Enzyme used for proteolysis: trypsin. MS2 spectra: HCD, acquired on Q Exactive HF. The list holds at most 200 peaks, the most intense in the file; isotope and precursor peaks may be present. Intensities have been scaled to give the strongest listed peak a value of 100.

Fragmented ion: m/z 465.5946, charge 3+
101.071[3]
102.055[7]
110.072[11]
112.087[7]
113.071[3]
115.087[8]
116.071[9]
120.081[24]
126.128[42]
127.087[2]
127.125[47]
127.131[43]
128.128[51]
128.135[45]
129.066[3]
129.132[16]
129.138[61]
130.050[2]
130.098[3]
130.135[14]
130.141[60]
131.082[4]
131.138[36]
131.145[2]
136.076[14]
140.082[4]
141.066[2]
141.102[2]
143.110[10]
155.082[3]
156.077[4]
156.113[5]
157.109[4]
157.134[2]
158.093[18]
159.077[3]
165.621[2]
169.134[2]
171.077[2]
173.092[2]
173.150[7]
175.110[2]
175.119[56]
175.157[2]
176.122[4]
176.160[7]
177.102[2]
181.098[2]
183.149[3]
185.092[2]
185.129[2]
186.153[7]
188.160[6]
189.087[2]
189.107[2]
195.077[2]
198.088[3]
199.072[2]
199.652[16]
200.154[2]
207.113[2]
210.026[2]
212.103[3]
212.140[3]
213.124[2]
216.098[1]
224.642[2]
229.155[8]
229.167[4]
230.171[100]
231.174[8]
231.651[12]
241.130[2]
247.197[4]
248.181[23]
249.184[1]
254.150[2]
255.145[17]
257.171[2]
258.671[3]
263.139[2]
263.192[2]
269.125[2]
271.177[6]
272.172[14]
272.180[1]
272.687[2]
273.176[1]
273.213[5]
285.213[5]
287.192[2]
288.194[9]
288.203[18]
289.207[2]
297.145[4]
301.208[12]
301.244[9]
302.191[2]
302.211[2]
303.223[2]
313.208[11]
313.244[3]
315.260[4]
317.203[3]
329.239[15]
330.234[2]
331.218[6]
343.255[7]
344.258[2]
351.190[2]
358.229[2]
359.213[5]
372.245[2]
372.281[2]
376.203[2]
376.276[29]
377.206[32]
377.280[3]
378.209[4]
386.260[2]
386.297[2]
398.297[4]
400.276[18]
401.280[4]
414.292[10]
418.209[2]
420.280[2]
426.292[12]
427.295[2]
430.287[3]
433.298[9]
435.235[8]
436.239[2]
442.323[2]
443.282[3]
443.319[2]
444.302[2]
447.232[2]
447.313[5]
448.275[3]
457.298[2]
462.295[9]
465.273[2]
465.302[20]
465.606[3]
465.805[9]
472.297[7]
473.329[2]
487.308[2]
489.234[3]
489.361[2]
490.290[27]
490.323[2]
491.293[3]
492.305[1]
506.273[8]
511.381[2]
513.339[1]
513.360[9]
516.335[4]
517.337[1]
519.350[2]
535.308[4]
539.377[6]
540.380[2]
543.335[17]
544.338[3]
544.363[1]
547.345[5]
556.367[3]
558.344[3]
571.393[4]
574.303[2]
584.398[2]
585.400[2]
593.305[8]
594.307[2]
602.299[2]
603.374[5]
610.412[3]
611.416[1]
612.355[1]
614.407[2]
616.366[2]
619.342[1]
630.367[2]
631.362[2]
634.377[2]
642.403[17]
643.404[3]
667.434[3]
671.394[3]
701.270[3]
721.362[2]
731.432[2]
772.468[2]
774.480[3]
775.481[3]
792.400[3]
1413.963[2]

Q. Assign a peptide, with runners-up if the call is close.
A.
1. [TMT6plex]-M[Oxidation]IIAGASAYPR (confidence 99%)

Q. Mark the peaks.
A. immonium R-NH3 112.087 | reporter ion 126.128 | reporter ion 127.125 | reporter ion 127.131 | reporter ion 128.128 | reporter ion 128.135 | reporter ion 129.132 | reporter ion 129.138 | reporter ion 130.135 | reporter ion 130.141 | reporter ion 131.138 | reporter ion 131.145 | immonium Y 136.076 | y1-H2O 157.109 | y1-NH3 158.093 | y1 175.119 | y1 isotope 176.122 | internal-GAS-H2O 198.088 | internal-GAS 216.098 | cleaved tag 230.171 | cleaved tag isotope 231.174 | y2-NH3 255.145 | y2 272.172 | y2 isotope 273.176 | b1 377.206 | b1 isotope 378.209 | y3-NH3 418.209 | b2-CH4SO 426.292 | b2-CH4SO isotope 427.295 | y3 435.235 | y3 isotope 436.239 | a2 462.295 | b2 490.290 | b2 isotope 491.293 | y4 506.273 | b3-CH4SO 539.377 | b3-CH4SO isotope 540.380 | y5 593.305 | y5 isotope 594.307 | b3 603.374 | b4-CH4SO 610.412 | b4-CH4SO isotope 611.416 | b5-CH4SO 667.434 | y7 721.362 | b5 731.432 | y8 792.400

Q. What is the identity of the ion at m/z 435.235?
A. At m/z 435.235: y3, corresponding to the last 3 residues (YPR), charge 1+.

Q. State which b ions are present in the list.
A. b1, b2, b3 and b5.

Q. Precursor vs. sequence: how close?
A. Calculated m/z 465.5936 implies an error of +2.1 ppm.